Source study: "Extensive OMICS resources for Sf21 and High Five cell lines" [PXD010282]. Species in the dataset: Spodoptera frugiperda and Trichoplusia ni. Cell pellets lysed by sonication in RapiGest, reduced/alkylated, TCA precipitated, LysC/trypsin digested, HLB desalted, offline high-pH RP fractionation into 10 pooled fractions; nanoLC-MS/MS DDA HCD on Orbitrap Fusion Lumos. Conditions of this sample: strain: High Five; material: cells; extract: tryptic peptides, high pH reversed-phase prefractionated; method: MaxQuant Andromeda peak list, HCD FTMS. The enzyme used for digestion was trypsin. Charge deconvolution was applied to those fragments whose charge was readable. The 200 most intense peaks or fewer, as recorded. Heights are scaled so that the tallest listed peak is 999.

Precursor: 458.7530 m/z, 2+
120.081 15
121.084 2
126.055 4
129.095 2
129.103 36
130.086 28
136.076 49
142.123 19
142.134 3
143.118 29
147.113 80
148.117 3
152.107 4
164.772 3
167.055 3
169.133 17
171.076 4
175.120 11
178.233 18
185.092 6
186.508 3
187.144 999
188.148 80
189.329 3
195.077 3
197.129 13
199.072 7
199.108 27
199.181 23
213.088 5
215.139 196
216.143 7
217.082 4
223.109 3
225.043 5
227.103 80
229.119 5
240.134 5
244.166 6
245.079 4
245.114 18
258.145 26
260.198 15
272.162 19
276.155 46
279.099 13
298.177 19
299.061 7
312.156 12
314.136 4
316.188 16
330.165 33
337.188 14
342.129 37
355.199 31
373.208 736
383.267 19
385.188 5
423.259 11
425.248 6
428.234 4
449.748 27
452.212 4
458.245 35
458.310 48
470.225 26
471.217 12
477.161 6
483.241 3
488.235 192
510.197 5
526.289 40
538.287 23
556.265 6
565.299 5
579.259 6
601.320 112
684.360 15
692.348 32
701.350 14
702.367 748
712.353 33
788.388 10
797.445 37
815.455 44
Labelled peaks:
ion	m/z
y1 +K	147.113
y2 +E	276.155
y3 +P	373.208
y4 +D	488.235
y5 +I	601.320
y6 +T	702.367
y7 +L	815.455
b2 +TL	215.139
b3 +T	316.188
y1-H2O	129.103
y1-NH3	130.086
y2-H2O	258.145
y3-H2O	355.199
y4-H2O	470.225
y6-H2O	684.360
y7-H2O	797.445
b2-H2O	197.129
b3-H2O	298.177
b5-H2O	526.289
a2	187.144
parent-H2O++	449.748
internal DP-CO	185.092
internal PE-CO	199.108
internal DP	213.088
internal PE	227.103
internal ID	229.119
internal TID-H2O	312.156
internal TID	330.165
internal DPE	342.129
y1 isotope	148.117
a2 isotope	188.148
b2 isotope	216.143
Peptide call: TLTIDPEK - confident, 99%
PTMs: none; Formula: C40H69N9O15; Calculated monoisotopic mass: 915.4913 Da; Matched intensity: 86%; Bonds covered: 7 of 7; Neutral mass: 915.491 Da